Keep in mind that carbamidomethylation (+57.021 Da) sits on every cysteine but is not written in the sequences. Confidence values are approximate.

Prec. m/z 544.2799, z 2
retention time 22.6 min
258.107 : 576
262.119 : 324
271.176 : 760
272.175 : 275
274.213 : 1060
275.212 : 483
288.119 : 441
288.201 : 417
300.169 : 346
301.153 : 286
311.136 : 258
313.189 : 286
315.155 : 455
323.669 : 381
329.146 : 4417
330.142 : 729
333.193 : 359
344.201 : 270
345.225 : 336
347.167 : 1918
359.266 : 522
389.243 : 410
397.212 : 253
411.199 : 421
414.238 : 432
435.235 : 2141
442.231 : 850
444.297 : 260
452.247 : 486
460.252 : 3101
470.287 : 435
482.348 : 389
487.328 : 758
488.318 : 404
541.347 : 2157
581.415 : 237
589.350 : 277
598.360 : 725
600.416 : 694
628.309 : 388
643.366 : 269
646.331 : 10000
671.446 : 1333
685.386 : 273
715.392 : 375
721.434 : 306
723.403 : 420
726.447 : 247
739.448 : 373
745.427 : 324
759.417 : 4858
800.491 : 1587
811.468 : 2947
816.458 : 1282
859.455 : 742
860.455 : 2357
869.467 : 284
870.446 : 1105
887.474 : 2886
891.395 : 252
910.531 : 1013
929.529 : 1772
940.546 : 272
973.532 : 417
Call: AEQIWLDGR
How sure: 99%
PTMs: none | Monoisotopic mass: 1086.5458 Da | Intensity explained: 55% | Species: Myxococcus xanthus | Measured neutral mass: 1086.545 Da | Residues the ladder does not order: A1-E2, D7-R9
Fragment assignments:
258.107 : 576 <internal-EQ>
262.119 : 324 <?>
271.176 : 760 <?>
272.175 : 275 <internal-IW-CO>
274.213 : 1060 <?>
275.212 : 483 <?>
288.119 : 441 <?>
288.201 : 417 <?>
300.169 : 346 <internal-IW>
301.153 : 286 <a3>
311.136 : 258 <b3-H2O>
313.189 : 286 <?>
315.155 : 455 <y5-NH3^2>
323.669 : 381 <y5^2>
329.146 : 4417 <b3>
330.142 : 729 <y3-NH3>
333.193 : 359 <?>
344.201 : 270 <?>
345.225 : 336 <?>
347.167 : 1918 <y3>
359.266 : 522 <?>
389.243 : 410 <?>
397.212 : 253 <?>
411.199 : 421 <?>
414.238 : 432 <a4>
435.235 : 2141 <y7-H2O^2>
442.231 : 850 <b4>
444.297 : 260 <?>
452.247 : 486 <?>
460.252 : 3101 <y4>
470.287 : 435 <?>
482.348 : 389 <?>
487.328 : 758 <?>
488.318 : 404 <?>
541.347 : 2157 <?>
581.415 : 237 <?>
589.350 : 277 <?>
598.360 : 725 <?>
600.416 : 694 <?>
628.309 : 388 <b5>
643.366 : 269 <?>
646.331 : 10000 <y5>
671.446 : 1333 <?>
685.386 : 273 <?>
715.392 : 375 <?>
721.434 : 306 <?>
723.403 : 420 <?>
726.447 : 247 <?>
739.448 : 373 <?>
745.427 : 324 <?>
759.417 : 4858 <y6>
800.491 : 1587 <?>
811.468 : 2947 <?>
816.458 : 1282 <?>
859.455 : 742 <?>
860.455 : 2357 <?>
869.467 : 284 <y7-H2O>
870.446 : 1105 <y7-NH3>
887.474 : 2886 <y7>
891.395 : 252 <?>
910.531 : 1013 <?>
929.529 : 1772 <?>
940.546 : 272 <?>
973.532 : 417 <?>

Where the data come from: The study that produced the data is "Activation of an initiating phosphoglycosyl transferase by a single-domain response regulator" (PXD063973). Origin (species): Myxococcus xanthus DK 1622. Sample conditions: strain: DK1622 background; material: cells. Proteolysis was carried out with trypsin. Measured on Orbitrap Exploris 480 (HCD).